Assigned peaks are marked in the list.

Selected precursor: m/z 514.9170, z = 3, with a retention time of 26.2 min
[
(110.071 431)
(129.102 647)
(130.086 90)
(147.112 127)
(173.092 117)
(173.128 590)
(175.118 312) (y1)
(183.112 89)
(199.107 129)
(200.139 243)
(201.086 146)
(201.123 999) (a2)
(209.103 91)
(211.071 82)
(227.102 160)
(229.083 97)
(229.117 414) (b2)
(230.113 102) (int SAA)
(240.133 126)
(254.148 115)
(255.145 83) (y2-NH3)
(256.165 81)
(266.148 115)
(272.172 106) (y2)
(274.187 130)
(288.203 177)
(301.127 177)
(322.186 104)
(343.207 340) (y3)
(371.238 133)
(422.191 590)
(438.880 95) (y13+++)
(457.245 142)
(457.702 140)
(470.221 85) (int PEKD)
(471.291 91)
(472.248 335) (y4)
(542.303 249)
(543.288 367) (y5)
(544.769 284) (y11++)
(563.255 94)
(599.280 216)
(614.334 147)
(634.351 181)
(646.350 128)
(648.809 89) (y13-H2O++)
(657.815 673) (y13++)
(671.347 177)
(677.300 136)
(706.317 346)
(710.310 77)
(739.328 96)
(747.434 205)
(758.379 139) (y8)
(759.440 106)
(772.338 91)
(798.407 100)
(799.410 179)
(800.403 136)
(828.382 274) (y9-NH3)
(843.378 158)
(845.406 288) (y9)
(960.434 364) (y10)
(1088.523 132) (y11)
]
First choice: VEPEKDSGSAAEAPR (confidence 99%)
Theoretical neutral mass: 1541.7322 Da | Mass error: -1.9 ppm | Explained intensity: 41% | Cleavages seen: 10 of 14 | Protein: SR-related and CTD-associated factor 4 (SCAF4, O95104) | Taxon: Homo sapiens | Neutral mass: 1541.729 Da | Stretches of unproven order: V1-E2, P3-E4, G8-A10

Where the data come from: Source species: Homo sapiens. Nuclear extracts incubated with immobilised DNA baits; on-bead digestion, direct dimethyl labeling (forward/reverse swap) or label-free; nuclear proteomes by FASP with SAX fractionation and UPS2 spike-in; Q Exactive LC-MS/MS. Sample conditions: strain: K562; treatment: none (nuclear proteome); extract: nuclear extract, FASP digest; method: label-free, UPS2 spike-in. Fragmentation was done with HCD.